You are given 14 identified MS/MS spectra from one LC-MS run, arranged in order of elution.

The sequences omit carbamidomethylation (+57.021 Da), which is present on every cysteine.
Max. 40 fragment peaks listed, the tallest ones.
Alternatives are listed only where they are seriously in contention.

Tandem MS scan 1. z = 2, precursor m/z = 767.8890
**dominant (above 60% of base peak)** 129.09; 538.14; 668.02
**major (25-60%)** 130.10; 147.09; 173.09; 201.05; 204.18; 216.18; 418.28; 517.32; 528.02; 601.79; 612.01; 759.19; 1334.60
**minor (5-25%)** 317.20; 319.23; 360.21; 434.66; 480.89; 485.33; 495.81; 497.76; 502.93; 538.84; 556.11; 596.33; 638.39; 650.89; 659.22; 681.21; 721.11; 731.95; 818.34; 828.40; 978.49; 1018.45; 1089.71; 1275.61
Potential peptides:
  SKTEGSQGSGVVVDGK | high, 99%
Molecular formula: C62H107N19O26
Share of listed intensity explained: 36%
Order not shown by the fragments: S1-K2, G5-V11
Assignments:
* 147.09 = y1 +K
* 204.18 = y2 +G
* 319.23 = y3 +D
* 418.28 = y4 +V
* 517.32 = y5 +V
* 1089.71 = y12
* 216.18 = b2 +SK
* 317.20 = b3 +T
* 1018.45 = b11
* 129.09 = y1-H2O
* 485.33 = b5-H2O
* 759.19 = prec-H2O++

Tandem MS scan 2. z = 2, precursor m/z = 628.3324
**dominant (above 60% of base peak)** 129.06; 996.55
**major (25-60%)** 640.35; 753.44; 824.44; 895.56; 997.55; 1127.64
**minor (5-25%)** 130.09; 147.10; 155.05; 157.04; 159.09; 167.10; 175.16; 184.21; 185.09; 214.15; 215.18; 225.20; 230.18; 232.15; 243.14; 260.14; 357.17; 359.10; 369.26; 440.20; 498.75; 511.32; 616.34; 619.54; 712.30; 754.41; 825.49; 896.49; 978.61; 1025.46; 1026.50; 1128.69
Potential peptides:
  KMTAALEAAGHR | high, 98%
Molecular formula: C52H90N18O16S
Share of listed intensity explained: 67%
Order not shown by the fragments: G10-H11
Assignments:
* 175.16 = y1 +R
* 369.26 = y3 +GH
* 440.20 = y4 +A
* 511.32 = y5 +A
* 640.35 = y6 +E
* 753.44 = y7 +L
* 824.44 = y8 +A
* 895.56 = y9 +A
* 996.55 = y10 +T
* 498.75 = y10++
* 1127.64 = y11 +M
* 260.14 = b2 +KM
* 616.34 = b6
* 157.04 = y1-H2O
* 978.61 = y10-H2O
* 243.14 = b2-NH3
* 232.15 = a2
* 619.54 = prec-H2O++
* 754.41 = y7 13C
* 825.49 = y8 13C
* 896.49 = y9 13C
* 997.55 = y10 13C
* 1128.69 = y11 13C

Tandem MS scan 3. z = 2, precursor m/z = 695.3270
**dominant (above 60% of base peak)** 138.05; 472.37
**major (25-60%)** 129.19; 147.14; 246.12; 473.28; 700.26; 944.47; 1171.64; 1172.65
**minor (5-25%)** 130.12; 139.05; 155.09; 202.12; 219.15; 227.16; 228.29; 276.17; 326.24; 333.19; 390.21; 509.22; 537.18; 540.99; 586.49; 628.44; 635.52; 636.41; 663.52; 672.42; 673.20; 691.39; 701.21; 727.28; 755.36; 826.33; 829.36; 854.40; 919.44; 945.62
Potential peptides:
  AM(ox)GGIDGHYPEVK | high, 99%
Molecular formula: C60H92N16O20S
Share of listed intensity explained: 54%
Order not shown by the fragments: A1-M2, G7-H8, P10-E11
Assignments:
* 147.14 = y1 +K
* 246.12 = y2 +V
* 472.37 = y4 +PE
* 635.52 = y5 +Y
* 829.36 = y7 +GH
* 944.47 = y8 +D
* 1171.64 = y11 +GGI
* 586.49 = y11++
* 219.15 = b2 +AM(ox)
* 276.17 = b3 +G
* 333.19 = b4 +G
* 755.36 = b8
* 129.19 = y1-H2O
* 202.12 = b2-NH3
* 473.28 = y4 13C
* 636.41 = y5 13C
* 945.62 = y8 13C
* 1172.65 = y11 13C

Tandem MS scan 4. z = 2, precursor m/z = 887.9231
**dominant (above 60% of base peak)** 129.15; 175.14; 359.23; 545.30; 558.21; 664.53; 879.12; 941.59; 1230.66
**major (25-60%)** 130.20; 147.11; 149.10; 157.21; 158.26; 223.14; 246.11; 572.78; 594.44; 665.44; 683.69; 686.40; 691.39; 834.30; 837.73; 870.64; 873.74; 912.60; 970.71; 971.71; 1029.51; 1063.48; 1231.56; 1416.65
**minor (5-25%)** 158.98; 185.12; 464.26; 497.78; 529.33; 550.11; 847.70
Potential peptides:
  MNSDTERPALDADAIR | fairly high, 90%
Molecular formula: C71H119N23O28S
Share of listed intensity explained: 49%
Order not shown by the fragments: M1-N2, S3-D4, T5-R7, P8-L10, A12-D13, A14-I15
Assignments:
* 175.14 = y1 +R
* 359.23 = y3 +AI
* 545.30 = y5 +AD
* 941.59 = y9
* 664.53 = y12++ +TER
* 246.11 = b2 +MN
* 834.30 = b7
* 558.21 = b10++ +PAL
* 1230.66 = b11 +D
* 1416.65 = b13 +AD
* 157.21 = y1-H2O
* 879.12 = prec-H2O++
* 1231.56 = b11 13C

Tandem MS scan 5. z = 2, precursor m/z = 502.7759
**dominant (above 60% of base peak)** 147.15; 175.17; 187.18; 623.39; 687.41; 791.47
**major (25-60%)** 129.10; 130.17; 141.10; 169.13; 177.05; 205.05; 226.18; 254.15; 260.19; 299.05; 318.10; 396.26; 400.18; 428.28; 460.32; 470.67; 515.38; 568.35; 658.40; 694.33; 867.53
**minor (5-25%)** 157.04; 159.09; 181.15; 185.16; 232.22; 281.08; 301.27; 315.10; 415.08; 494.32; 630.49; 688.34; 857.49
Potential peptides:
  M(ox)GLGDAALIK | high, 99%
Molecular formula: C43H77N11O14S
Share of listed intensity explained: 30%
Order not shown by the fragments: A6-L8
Assignments:
* 147.15 = y1 +K
* 260.19 = y2 +I
* 515.38 = y5 +AAL
* 630.49 = y6 +D
* 687.41 = y7 +G
* 857.49 = y9 +GL
* 205.05 = b2 +M(ox)G
* 318.10 = b3 +L
* 129.10 = y1-H2O
* 177.05 = a2
* 688.34 = y7 13C

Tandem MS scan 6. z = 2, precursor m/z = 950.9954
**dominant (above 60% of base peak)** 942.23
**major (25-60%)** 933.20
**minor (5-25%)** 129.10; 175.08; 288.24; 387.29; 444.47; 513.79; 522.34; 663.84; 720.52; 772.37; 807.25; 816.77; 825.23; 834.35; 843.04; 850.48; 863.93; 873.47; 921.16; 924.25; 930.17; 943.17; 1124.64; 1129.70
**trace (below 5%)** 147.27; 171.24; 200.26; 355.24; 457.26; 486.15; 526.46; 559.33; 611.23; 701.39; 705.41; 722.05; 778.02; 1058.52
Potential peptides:
  TDSIAAALDRDGRGDVIR | fairly high, 90%
Molecular formula: C77H133N27O29
Share of listed intensity explained: 41%
Order not shown by the fragments: T1-D2, S3-D9, R10-D11, G12-D15
Assignments:
* 175.08 = y1 +R
* 288.24 = y2 +I
* 387.29 = y3 +V
* 772.37 = y7
* 522.34 = y9++ +RD
* 843.04 = y16++
* 1129.70 = b11
* 863.93 = b17++
* 942.23 = prec-H2O++

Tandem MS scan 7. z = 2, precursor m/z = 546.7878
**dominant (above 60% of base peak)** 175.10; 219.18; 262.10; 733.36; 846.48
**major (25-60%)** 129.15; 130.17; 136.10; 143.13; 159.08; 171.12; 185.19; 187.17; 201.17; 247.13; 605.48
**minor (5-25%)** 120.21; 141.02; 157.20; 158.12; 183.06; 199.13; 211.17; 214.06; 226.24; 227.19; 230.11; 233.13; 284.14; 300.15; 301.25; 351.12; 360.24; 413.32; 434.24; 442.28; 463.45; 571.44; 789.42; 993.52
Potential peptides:
  VFLGELGDSR | high, 99%
Molecular formula: C48H77N13O16
Share of listed intensity explained: 48%
Order not shown by the fragments: G4-L6, G7-D8
Assignments:
* 175.10 = y1 +R
* 262.10 = y2 +S
* 434.24 = y4 +GD
* 733.36 = y7 +GEL
* 846.48 = y8 +L
* 993.52 = y9 +F
* 247.13 = b2 +VF
* 360.24 = b3 +L
* 157.20 = y1-H2O
* 158.12 = y1-NH3
* 230.11 = b2-NH3
* 219.18 = a2
* 120.21 = imm(F)

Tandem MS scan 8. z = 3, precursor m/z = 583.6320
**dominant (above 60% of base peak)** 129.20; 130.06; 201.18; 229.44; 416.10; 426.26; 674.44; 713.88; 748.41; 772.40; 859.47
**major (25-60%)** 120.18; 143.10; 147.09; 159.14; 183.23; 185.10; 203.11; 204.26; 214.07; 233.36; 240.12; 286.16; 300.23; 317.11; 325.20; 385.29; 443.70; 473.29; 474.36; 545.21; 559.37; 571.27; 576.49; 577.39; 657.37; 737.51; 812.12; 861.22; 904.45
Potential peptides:
  AAAAQDSGAFSDQIVGIK | fairly high, 90%
Molecular formula: C75H121N21O27
Share of listed intensity explained: 24%
Order not shown by the fragments: A4-F10, Q13-I14, G16-I17
Assignments:
* 147.09 = y1 +K
* 317.11 = y3 +GI
* 416.10 = y4 +V
* 657.37 = y6 +QI
* 772.40 = y7 +D
* 859.47 = y8 +S
* 143.10 = b2 +AA
* 214.07 = b3 +A
* 120.18 = imm(F)

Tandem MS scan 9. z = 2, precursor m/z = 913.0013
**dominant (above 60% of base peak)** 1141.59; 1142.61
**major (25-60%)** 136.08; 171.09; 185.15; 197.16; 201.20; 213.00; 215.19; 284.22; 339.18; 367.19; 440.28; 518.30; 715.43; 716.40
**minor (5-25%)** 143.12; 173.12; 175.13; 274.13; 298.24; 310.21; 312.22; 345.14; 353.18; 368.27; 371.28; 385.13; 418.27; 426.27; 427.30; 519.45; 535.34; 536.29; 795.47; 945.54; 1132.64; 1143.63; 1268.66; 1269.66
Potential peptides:
  GILTISVPVTEPEAAAEK | fairly high, 90%
Molecular formula: C81H137N19O28
Share of listed intensity explained: 42%
Order not shown by the fragments: G1-I2, I5-V7, P8-V9, T10-E11, P12-A14, A15-K18
Assignments:
* 418.27 = y4
* 715.43 = y7 +PEA
* 945.54 = y9 +TE
* 1141.59 = y11 +PV
* 171.09 = b2 +GI
* 284.22 = b3 +L
* 385.13 = b4 +T
* 367.19 = b4-H2O
* 143.12 = a2
* 368.27 = b4-H2O 13C
* 716.40 = y7 13C
* 1142.61 = y11 13C

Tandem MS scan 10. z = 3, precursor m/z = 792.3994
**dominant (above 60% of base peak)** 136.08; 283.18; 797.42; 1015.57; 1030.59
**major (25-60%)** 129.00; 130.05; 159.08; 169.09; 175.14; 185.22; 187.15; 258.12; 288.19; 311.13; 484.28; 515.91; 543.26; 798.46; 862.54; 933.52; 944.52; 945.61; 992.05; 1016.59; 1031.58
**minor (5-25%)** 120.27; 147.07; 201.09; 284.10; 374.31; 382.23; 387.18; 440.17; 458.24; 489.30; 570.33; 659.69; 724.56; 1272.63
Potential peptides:
  DANSSLVSNWTVAPAGTGSSVNLK | fairly high, 90%
Molecular formula: C101H163N29O37
Share of listed intensity explained: 38%
Order not shown by the fragments: D1-A2, N3-A13, G16-V21, N22-L23
Assignments:
* 147.07 = y1 +K
* 374.31 = y3 +NL
* 862.54 = y9
* 933.52 = y10 +A
* 1030.59 = y11 +P
* 515.91 = y11++
* 187.15 = b2 +DA
* 129.00 = y1-H2O
* 543.26 = y5-NH3
* 169.09 = b2-H2O
* 283.18 = b3-H2O
* 458.24 = b5-NH3
* 570.33 = b6-H2O
* 159.08 = imm(W)
* 1031.58 = y11 13C

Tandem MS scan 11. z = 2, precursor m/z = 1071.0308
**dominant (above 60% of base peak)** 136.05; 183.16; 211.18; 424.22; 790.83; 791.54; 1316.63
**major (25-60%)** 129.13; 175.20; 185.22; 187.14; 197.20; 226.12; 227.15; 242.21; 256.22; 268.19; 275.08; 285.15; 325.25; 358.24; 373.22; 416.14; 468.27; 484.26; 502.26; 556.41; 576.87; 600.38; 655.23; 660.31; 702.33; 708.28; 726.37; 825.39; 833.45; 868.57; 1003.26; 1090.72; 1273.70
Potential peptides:
  DPGTANVAVPDMVSGIDAGVAGK | fairly high, 90%
Molecular formula: C90H149N25O33S
Share of listed intensity explained: 30%
Order not shown by the fragments: D1-V7, P10-D17, A18-V20, A21-K23
Assignments:
* 275.08 = y3 +AGK
* 502.26 = y6 +AGV
* 1316.63 = y14
* 655.23 = b7
* 726.37 = b8 +A
* 825.39 = b9 +V
* 129.13 = y1-H2O
* 484.26 = y6-H2O
* 424.22 = b5-H2O
* 185.22 = a2
* 242.21 = a3
* 708.28 = b8-H2O or y15++

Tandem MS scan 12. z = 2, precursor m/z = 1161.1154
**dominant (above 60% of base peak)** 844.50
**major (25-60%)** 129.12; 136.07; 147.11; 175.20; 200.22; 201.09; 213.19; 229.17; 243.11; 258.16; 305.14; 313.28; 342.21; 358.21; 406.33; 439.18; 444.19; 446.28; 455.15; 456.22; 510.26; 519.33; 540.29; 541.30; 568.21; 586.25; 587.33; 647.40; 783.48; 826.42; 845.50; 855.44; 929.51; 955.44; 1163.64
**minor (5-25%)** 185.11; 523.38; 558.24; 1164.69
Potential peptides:
  LEDLDLVSQDLLIAHAGELEK | fairly high, 90%
Molecular formula: C102H169N25O36
Share of listed intensity explained: 20%
Order not shown by the fragments: L1-E2, L4-D5, L6-A14, H15-E20
Assignments:
* 147.11 = y1 +K
* 783.48 = y7
* 243.11 = b2 +LE
* 358.21 = b3 +D
* 586.25 = b5 +LD
* 129.12 = y1-H2O
* 568.21 = b5-H2O
* 558.24 = a5 or y5-NH3

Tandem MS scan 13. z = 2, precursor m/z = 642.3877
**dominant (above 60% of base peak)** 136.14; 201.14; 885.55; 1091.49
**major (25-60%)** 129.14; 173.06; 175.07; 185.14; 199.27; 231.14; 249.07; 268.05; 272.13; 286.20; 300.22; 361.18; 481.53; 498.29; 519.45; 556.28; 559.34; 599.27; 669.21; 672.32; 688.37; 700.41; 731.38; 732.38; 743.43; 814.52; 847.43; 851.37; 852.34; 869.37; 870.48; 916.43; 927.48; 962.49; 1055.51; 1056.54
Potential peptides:
  LATLAAAIAEALR | high, 99%
Molecular formula: C57H102N16O17
Share of listed intensity explained: 20%
Order not shown by the fragments: L1-A2, A9-L12
Assignments:
* 175.07 = y1 +R
* 559.34 = y5
* 672.32 = y6 +I
* 743.43 = y7 +A
* 814.52 = y8 +A
* 885.55 = y9 +A
* 185.14 = b2 +LA
* 286.20 = b3 +T

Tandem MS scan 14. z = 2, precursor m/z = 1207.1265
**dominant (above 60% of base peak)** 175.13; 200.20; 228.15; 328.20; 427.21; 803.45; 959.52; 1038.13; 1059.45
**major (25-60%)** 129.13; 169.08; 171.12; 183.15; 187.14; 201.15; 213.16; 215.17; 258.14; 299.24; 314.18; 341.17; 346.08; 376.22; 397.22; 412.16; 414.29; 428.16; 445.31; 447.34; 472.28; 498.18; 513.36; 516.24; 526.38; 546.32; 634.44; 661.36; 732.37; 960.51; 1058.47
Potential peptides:
  VDETVAQLGDLDVVGVAADVATQK | fairly high, 90%
Molecular formula: C103H173N27O39
Share of listed intensity explained: 37%
Order not shown by the fragments: V1-D2, E3-T4, V5-V13, G15-V16, T22-K24
Assignments:
* 376.22 = y3 +TQK
* 447.34 = y4 +A
* 546.32 = y5 +V
* 661.36 = y6 +D
* 732.37 = y7 +A
* 803.45 = y8 +A
* 959.52 = y10 +GV
* 1058.47 = y11 +V
* 215.17 = b2 +VD
* 445.31 = b4 +ET
* 129.13 = y1-H2O
* 427.21 = b4-H2O
* 187.14 = a2
* 960.51 = y10 13C

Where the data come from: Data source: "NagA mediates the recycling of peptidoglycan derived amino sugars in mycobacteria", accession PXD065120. This one is from Mycolicibacterium smegmatis. Sample conditions: material: whole cells; medium: Middlebrook 7H9; time: mid-exponential phase (OD600 0.8); genotype: wild type. Peptides were generated by digestion with trypsin. Spectra were acquired on Orbitrap Fusion. Expect fragment mass errors of up to 0.5 m/z.